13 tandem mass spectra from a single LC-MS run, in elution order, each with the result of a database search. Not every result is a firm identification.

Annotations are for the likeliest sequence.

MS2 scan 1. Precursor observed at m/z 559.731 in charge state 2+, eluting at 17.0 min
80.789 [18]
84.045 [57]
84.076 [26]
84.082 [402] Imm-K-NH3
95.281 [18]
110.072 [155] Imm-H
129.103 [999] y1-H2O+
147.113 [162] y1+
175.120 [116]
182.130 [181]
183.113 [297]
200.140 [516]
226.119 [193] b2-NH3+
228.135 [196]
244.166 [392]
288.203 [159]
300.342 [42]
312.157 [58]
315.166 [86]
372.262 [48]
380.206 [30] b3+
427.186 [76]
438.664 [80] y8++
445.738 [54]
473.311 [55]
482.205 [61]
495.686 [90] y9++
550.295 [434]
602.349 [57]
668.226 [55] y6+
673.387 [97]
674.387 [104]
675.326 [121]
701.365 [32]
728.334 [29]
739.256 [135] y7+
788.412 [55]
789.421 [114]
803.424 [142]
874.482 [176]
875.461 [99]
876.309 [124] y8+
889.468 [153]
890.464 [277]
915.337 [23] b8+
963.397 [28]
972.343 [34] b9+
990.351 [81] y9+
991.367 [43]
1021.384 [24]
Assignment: KNHACE[-18.0106]M[+15.9949]CGK - high, 85%
Elemental formula: C43H71N15O14S3
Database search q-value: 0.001

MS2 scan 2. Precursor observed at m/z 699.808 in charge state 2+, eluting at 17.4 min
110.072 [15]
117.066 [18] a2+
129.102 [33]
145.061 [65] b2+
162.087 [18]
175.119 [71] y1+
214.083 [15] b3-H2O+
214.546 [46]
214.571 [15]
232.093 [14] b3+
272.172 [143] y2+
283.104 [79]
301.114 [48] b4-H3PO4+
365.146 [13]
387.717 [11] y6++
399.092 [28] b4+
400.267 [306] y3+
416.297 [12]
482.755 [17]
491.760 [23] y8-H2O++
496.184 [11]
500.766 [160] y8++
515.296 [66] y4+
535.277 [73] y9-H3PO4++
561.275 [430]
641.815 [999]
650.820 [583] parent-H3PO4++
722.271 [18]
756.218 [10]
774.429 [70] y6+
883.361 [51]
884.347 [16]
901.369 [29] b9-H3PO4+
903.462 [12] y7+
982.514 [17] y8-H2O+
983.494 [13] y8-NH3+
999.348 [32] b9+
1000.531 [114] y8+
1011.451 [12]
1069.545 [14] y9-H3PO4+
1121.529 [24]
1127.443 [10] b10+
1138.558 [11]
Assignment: SGSS[+79.9663]PEMKDKPR - very high, 99%
Elemental formula: C53H92N17O23PS
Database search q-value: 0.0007

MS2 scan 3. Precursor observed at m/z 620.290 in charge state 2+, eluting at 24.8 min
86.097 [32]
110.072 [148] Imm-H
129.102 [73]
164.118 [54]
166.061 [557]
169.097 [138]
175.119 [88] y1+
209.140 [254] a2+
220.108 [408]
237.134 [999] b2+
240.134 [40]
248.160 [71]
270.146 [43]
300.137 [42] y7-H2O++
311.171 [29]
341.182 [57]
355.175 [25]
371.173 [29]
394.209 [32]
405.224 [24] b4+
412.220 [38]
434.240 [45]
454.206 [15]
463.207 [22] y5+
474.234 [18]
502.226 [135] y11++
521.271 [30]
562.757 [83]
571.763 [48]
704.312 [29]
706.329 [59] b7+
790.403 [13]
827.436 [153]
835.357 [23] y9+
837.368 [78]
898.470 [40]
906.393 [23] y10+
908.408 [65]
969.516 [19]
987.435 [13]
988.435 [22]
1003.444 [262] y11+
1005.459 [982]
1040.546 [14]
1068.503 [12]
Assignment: VHPAM[+15.9949]AT[-18.0106]AAGGCR - high, 85%
Elemental formula: C50H82N18O15S2
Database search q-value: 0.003

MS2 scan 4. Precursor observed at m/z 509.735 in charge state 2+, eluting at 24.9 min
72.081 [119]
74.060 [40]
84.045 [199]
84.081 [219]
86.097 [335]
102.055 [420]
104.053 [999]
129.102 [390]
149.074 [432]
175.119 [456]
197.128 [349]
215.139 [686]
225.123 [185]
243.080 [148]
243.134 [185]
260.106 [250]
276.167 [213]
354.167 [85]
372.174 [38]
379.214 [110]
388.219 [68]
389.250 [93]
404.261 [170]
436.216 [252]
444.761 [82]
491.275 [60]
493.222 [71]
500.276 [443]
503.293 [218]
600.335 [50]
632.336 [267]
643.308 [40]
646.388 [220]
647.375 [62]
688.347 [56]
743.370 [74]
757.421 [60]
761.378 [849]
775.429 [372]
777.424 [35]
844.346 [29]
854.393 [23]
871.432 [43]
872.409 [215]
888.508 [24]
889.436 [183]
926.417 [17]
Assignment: not identified

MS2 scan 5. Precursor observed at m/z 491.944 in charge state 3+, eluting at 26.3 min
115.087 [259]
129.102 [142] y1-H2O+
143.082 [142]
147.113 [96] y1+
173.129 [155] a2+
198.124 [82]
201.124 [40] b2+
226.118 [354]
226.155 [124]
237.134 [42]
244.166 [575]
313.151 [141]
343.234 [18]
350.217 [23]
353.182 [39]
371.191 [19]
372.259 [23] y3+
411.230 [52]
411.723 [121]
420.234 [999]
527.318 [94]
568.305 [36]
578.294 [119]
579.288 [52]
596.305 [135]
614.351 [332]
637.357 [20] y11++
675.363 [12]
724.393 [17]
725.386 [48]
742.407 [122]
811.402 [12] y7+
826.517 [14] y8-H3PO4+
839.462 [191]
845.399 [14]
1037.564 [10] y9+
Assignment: TVVHLLSGKS[+79.9663]PKK - moderate, 65%; else TVVHLLS[+79.9663]GKSPKK - very low, 15%
Same sequence; the site is what is uncertain.

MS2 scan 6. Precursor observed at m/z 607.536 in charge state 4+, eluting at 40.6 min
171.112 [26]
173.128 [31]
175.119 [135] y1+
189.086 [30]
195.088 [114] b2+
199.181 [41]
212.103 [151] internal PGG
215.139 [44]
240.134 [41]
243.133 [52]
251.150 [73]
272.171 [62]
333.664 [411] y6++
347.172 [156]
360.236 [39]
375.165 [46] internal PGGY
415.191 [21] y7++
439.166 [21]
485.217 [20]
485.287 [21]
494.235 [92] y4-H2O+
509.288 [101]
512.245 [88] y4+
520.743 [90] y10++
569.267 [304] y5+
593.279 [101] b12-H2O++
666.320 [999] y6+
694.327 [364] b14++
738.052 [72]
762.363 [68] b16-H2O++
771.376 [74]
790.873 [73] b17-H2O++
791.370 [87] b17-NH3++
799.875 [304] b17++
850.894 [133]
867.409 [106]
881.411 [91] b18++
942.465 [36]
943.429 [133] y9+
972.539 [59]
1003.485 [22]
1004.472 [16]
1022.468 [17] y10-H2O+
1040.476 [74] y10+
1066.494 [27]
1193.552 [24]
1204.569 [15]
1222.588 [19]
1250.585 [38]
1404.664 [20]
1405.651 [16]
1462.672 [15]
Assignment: HGGNFSGAR[+28.0313]FGSPSPGGYPGSYSR - very low, 30%

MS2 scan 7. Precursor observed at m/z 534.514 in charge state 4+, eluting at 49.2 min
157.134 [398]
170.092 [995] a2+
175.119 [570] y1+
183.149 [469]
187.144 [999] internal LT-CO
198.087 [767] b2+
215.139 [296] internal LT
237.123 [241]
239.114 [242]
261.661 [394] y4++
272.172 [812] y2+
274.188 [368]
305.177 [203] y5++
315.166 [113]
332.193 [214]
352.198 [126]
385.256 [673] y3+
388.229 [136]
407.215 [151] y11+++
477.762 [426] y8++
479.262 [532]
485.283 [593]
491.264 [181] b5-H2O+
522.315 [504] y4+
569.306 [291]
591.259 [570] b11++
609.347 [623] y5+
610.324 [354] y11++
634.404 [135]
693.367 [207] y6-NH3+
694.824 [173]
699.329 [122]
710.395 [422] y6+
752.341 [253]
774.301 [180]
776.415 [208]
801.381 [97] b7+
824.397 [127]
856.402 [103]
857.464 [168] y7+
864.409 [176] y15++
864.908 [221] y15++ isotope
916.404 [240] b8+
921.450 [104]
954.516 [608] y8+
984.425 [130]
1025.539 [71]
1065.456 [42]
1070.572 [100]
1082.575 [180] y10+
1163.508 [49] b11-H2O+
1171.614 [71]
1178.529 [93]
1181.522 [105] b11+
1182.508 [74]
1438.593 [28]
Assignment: QS[-18.0106]PLTYEDHGAPFTSHLPR - moderate, 80%

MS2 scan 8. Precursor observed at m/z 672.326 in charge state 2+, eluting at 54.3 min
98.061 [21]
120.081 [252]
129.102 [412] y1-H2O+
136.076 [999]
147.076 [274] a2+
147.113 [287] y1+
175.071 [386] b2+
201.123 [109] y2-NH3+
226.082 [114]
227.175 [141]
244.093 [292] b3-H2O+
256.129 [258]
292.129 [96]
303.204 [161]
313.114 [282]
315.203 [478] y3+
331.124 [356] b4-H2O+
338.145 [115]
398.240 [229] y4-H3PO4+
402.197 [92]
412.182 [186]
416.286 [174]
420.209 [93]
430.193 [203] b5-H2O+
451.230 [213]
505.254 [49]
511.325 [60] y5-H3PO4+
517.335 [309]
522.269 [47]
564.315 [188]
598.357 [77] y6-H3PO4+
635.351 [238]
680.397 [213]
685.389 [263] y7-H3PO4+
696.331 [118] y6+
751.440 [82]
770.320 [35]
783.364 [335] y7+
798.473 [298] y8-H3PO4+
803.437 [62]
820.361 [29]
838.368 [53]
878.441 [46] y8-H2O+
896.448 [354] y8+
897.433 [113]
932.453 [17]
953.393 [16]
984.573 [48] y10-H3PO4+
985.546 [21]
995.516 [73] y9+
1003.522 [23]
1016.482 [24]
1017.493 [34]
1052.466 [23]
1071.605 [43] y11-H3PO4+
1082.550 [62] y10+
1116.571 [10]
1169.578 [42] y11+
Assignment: SSSSVLSSLT[+79.9663]PAK - high, 95%
Elemental formula: C53H95N14O24P

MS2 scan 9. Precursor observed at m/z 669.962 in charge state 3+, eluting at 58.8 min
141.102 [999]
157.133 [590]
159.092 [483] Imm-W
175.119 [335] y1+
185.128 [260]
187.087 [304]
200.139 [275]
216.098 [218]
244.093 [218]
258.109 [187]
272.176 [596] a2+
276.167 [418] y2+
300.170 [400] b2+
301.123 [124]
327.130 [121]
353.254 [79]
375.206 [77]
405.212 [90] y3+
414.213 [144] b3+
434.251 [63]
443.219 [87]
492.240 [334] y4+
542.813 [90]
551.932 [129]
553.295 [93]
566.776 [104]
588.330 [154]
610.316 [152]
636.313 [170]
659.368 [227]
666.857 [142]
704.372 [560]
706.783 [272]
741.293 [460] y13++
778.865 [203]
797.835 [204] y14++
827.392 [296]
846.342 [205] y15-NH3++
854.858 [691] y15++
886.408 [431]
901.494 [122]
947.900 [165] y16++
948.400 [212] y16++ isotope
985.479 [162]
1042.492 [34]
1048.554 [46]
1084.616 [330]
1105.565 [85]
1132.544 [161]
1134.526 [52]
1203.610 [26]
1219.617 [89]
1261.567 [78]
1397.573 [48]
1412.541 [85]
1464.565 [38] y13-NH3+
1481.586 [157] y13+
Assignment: LWNLCPD[-18.0106]NM[+15.9949]EACKSETR - low, 45%; else LWNLCPDNM[+15.9949]E[-18.0106]ACKSETR - low, 40%
Same sequence; the site is what is uncertain.

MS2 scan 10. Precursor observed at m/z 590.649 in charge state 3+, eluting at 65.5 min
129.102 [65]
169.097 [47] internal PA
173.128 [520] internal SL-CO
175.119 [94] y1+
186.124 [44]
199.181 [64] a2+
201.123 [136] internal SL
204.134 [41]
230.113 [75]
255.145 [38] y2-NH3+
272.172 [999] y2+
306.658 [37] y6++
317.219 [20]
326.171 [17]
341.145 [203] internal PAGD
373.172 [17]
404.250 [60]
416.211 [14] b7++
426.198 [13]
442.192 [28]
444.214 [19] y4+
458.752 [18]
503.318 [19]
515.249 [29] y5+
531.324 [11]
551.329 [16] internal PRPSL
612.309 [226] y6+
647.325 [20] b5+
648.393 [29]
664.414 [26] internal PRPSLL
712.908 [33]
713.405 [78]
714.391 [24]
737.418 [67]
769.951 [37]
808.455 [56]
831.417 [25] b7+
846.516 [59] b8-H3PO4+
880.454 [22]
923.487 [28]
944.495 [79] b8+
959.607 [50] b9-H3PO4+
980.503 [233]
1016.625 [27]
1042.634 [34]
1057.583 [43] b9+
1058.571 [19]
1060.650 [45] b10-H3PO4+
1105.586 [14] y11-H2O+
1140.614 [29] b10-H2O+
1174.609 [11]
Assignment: LLS[+79.9663]PRPSLLTPAGDPR - high, 85%; else LLSPRPS[+79.9663]LLTPAGDPR - very low, 10%
Same sequence; the site is what is uncertain.
Elemental formula: C75H129N22O25P

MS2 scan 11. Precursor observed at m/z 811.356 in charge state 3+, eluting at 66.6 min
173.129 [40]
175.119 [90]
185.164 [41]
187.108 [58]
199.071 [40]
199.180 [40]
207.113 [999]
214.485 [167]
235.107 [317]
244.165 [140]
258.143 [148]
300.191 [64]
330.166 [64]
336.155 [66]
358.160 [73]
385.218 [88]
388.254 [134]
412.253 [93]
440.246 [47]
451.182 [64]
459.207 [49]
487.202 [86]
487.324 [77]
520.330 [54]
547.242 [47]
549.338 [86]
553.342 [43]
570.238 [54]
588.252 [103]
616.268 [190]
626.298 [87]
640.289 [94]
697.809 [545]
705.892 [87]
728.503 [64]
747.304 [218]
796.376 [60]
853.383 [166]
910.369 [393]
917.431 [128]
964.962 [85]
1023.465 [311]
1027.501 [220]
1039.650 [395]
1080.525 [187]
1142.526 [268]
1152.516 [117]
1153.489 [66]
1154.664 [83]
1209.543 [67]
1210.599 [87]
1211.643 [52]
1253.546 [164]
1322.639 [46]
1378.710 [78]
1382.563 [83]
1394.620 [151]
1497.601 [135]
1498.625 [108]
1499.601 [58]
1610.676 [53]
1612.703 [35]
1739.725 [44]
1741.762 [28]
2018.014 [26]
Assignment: unassigned

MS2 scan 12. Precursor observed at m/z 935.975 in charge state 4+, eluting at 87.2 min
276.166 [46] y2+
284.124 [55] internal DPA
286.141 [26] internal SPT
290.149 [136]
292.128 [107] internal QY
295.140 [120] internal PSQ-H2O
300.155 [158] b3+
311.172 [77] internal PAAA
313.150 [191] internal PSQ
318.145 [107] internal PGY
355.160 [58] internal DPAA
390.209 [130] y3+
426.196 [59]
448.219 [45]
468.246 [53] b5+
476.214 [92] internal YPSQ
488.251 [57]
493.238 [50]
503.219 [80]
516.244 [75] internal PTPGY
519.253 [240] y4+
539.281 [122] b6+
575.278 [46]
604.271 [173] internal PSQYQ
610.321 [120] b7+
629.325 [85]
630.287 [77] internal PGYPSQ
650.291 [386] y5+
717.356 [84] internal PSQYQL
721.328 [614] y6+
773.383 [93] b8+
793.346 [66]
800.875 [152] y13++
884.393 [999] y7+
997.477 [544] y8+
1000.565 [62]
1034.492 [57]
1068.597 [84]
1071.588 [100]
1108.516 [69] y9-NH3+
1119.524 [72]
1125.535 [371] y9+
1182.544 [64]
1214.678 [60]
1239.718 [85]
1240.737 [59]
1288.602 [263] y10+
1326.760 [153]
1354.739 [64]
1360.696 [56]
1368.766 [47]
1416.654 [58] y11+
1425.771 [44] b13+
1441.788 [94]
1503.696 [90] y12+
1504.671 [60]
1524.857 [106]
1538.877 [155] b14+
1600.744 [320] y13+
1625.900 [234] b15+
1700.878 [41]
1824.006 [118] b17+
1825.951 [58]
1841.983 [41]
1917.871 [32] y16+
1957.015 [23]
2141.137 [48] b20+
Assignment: ALDPAAAYLLQR[+14.0157]QLSPTPGYPSQYQLYAMENTR - moderate, 80%

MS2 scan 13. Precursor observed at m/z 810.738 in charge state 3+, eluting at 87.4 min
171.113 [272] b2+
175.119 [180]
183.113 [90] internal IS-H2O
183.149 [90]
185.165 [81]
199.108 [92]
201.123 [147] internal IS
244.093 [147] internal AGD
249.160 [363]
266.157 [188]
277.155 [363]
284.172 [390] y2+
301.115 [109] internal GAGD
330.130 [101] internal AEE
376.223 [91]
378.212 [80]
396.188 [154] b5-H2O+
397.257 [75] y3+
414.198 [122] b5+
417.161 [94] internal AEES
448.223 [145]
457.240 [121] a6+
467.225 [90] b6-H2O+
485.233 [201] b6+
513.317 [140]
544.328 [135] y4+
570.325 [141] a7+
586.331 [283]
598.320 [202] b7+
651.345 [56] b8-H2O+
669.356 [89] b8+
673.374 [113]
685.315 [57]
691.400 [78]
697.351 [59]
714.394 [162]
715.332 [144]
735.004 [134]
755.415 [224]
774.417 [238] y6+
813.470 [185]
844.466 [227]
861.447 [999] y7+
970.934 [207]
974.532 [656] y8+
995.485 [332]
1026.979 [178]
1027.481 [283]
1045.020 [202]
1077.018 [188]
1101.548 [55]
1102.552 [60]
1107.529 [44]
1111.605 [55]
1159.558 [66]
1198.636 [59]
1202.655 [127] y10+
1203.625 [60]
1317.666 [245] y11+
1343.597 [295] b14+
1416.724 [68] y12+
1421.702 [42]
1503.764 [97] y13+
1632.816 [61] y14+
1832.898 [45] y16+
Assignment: LGAGDAIAEESVDDIISSE[+14.0157]FIHK - moderate, 75%

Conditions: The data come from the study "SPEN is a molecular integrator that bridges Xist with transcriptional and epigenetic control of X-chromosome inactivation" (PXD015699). Sample: Mus musculus. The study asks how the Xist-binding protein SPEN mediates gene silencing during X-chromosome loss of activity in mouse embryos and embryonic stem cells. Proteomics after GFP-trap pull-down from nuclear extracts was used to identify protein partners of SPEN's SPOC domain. The sample: material: nuclear extract; extract: GFP-trap immunoprecipitate. Protease for the digest: trypsin. For these measurements the instrument was Q Exactive HF-X and fragmentation was done by HCD.